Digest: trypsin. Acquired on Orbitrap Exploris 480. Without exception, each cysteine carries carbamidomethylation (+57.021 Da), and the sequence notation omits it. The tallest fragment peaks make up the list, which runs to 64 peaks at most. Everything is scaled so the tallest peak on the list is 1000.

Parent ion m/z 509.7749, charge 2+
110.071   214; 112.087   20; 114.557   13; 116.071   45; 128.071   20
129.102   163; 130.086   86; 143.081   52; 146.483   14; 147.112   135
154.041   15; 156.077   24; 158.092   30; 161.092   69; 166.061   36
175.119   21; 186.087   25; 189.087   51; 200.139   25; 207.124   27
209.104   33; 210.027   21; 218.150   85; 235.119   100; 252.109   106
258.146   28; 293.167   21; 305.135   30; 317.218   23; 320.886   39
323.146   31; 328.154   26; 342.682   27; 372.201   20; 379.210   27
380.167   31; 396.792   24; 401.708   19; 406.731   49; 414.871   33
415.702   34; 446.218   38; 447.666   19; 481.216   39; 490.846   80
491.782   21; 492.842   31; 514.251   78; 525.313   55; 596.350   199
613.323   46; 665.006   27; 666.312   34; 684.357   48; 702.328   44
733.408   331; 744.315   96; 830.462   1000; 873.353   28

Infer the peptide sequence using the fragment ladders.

The precursor, m/z 509.7749 with charge state 2+, has neutral mass 1017.535 Da.

Starting from water plus a proton (19.018), the y series reads from the C-terminus:
y1 147.112: +128.094 = K
y2 218.150: +71.038 = A
y3 317.218: +99.068 = V
y5 525.313: +208.095 = possibly A + H (order not shown)
y6 596.350: +71.037 = A
y7 733.408: +137.058 = H
y8 830.462: +97.054 = P
Last y ion to whole peptide (MH+): 188.08 = possibly G + M, or S + T (order not shown)

From a start of one proton (1.007), the b ions read from the N-terminal end:
b2 189.087: +188.080 = possibly G + M, or S + T (order not shown)
b? 702.328: +513.241 = residues left unassigned
From the end of the b ladder to the whole peptide (MH+, less water): 298.20 = residues left unassigned

From these steps alone: [gap 188.080]PHA[gap 208.095]VAK.

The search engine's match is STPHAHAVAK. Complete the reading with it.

The gap of 188.080 is ST, calculated 188.080.
The gap of 208.095 is HA, calculated 208.096.
Total: 1017.536 Da calculated, 1017.535 Da from the precursor.

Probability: 0.99
Peak labels: imm H at 110.071, y1-H2O+ at 129.102, y1-NH3+ at 130.086, y1+ at 147.112, a2+ at 161.092, b2+ at 189.087, y2-H2O+ at 200.139, internal-PH-CO at 207.124, internal-HA at 209.104, y2+ at 218.150, internal-PH at 235.119, a3+ at 258.146, y3+ at 317.218, internal-AHAV at 379.210, internal-PHAHA at 514.251, y5+ at 525.313, y6+ at 596.350, internal-PHAHAV at 613.323, b7+ at 702.328, y7+ at 733.408, y8+ at 830.462